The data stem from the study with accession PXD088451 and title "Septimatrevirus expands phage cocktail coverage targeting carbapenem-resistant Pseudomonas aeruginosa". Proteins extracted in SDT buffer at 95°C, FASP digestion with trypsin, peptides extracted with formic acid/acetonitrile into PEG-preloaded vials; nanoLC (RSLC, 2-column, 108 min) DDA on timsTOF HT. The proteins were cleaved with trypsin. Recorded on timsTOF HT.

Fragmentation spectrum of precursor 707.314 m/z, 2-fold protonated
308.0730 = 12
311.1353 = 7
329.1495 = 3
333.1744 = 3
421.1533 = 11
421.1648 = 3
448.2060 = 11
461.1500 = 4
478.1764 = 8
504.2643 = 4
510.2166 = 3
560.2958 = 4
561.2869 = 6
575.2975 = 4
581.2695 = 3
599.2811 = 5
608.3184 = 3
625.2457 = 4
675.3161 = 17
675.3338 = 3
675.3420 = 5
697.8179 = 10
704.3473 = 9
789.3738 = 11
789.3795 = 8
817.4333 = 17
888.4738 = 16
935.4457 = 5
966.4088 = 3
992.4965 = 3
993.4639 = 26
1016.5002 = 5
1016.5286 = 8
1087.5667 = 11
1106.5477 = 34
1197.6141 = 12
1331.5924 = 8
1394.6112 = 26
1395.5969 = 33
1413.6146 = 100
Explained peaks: 333.17 (y3); 448.21 (y4); 561.29 (y5); 675.33 (y6); 789.37 (y7); 993.46 (y9); 1106.55 (y10); 308.07 (b2); 421.15 (b3); 478.18 (b4); 625.25 (b5); 966.41 (b8); 1413.61 (prec)
Call: C(cam)M(ox)LGFNNIN(deam)DAK
ID confidence: high
Also possible: none
Explained intensity: 50%; Backbone bonds with an ion: 8 of 11; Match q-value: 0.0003; Protein: Uncharacterized protein (A0A6M4B9T0); Residues the ladder does not order: C1-M2, D10-K12